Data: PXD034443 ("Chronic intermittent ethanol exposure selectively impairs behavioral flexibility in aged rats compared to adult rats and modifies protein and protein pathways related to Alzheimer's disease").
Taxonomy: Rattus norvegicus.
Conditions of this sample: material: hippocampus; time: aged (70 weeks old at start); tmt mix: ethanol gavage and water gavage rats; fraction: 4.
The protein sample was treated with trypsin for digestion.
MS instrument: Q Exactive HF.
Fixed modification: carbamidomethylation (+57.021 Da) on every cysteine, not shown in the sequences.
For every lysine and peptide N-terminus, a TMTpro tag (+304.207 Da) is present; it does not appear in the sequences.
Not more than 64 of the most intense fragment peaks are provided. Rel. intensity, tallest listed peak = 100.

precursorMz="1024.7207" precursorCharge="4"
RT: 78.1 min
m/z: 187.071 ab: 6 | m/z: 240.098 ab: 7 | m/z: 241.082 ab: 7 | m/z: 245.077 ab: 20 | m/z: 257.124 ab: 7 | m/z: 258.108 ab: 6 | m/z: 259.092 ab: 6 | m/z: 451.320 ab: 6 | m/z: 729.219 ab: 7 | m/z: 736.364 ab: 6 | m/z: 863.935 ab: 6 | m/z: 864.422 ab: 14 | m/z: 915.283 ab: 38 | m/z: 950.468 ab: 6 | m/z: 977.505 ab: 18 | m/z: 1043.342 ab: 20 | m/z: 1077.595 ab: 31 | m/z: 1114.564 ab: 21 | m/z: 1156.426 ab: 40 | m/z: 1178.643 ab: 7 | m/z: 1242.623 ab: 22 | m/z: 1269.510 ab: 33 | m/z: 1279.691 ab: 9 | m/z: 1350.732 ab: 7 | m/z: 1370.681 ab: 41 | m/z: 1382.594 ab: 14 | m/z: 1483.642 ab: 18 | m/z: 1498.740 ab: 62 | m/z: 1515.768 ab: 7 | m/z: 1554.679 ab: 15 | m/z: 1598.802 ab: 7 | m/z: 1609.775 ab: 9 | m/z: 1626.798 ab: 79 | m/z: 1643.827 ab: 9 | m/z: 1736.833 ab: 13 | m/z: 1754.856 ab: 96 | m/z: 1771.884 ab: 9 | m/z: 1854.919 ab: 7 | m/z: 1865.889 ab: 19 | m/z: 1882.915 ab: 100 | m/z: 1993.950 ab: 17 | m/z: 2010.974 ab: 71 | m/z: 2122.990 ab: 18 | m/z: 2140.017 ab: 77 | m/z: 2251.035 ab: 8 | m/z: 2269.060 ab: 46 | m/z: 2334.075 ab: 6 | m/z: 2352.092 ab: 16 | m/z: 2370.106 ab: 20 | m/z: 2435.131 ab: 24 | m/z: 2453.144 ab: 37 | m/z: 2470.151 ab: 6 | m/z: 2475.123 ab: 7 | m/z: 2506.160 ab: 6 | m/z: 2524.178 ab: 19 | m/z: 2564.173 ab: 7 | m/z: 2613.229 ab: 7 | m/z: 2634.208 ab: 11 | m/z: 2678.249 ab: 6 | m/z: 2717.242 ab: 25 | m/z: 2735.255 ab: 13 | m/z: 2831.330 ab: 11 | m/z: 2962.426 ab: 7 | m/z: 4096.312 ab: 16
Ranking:
1) AACEQLHQQQQQQQEETTAATLLLQGEEEGEED with a sodium ion in place of a proton (+21.982 Da); the site is not settled (confidence 90%)
Measured neutral mass: 4094.854 Da
Fragment ions:
m/z: 187.071 ab: 6 label: int. GE | m/z: 240.098 ab: 7 label: int. EQ-H2O | m/z: 241.082 ab: 7 label: int. EE-H2O | m/z: 245.077 ab: 20 label: y2-H2O | m/z: 257.124 ab: 7 label: int. QQ | m/z: 258.108 ab: 6 label: int. EQ | m/z: 259.092 ab: 6 label: int. EE | m/z: 451.320 ab: 6 label: none | m/z: 729.219 ab: 7 label: y6 | m/z: 736.364 ab: 6 label: b4 | m/z: 863.935 ab: 6 label: none | m/z: 864.422 ab: 14 label: b5 | m/z: 915.283 ab: 38 label: y8 | m/z: 950.468 ab: 6 label: none | m/z: 977.505 ab: 18 label: b6 | m/z: 1043.342 ab: 20 label: y9 | m/z: 1077.595 ab: 31 label: none | m/z: 1114.564 ab: 21 label: b7 | m/z: 1156.426 ab: 40 label: y10 | m/z: 1178.643 ab: 7 label: none | m/z: 1242.623 ab: 22 label: b8 | m/z: 1269.510 ab: 33 label: y11 | m/z: 1279.691 ab: 9 label: none | m/z: 1350.732 ab: 7 label: none | m/z: 1370.681 ab: 41 label: b9 | m/z: 1382.594 ab: 14 label: y12 | m/z: 1483.642 ab: 18 label: y13 | m/z: 1498.740 ab: 62 label: b10 | m/z: 1515.768 ab: 7 label: none | m/z: 1554.679 ab: 15 label: y14 | m/z: 1598.802 ab: 7 label: a11 | m/z: 1609.775 ab: 9 label: b11-NH3 | m/z: 1626.798 ab: 79 label: b11 | m/z: 1643.827 ab: 9 label: none | m/z: 1736.833 ab: 13 label: b12-H2O | m/z: 1754.856 ab: 96 label: b12 | m/z: 1771.884 ab: 9 label: none | m/z: 1854.919 ab: 7 label: a13 | m/z: 1865.889 ab: 19 label: b13-NH3 | m/z: 1882.915 ab: 100 label: b13 | m/z: 1993.950 ab: 17 label: b14-NH3 | m/z: 2010.974 ab: 71 label: b14 | m/z: 2122.990 ab: 18 label: b15-NH3 | m/z: 2140.017 ab: 77 label: b15 | m/z: 2251.035 ab: 8 label: b16-H2O | m/z: 2269.060 ab: 46 label: b16 | m/z: 2334.075 ab: 6 label: none | m/z: 2352.092 ab: 16 label: b17-H2O | m/z: 2370.106 ab: 20 label: b17 | m/z: 2435.131 ab: 24 label: none | m/z: 2453.144 ab: 37 label: b18-H2O | m/z: 2470.151 ab: 6 label: none | m/z: 2475.123 ab: 7 label: none | m/z: 2506.160 ab: 6 label: none | m/z: 2524.178 ab: 19 label: b19-H2O | m/z: 2564.173 ab: 7 label: none | m/z: 2613.229 ab: 7 label: b20 | m/z: 2634.208 ab: 11 label: none | m/z: 2678.249 ab: 6 label: none | m/z: 2717.242 ab: 25 label: none | m/z: 2735.255 ab: 13 label: none | m/z: 2831.330 ab: 11 label: none | m/z: 2962.426 ab: 7 label: none | m/z: 4096.312 ab: 16 label: none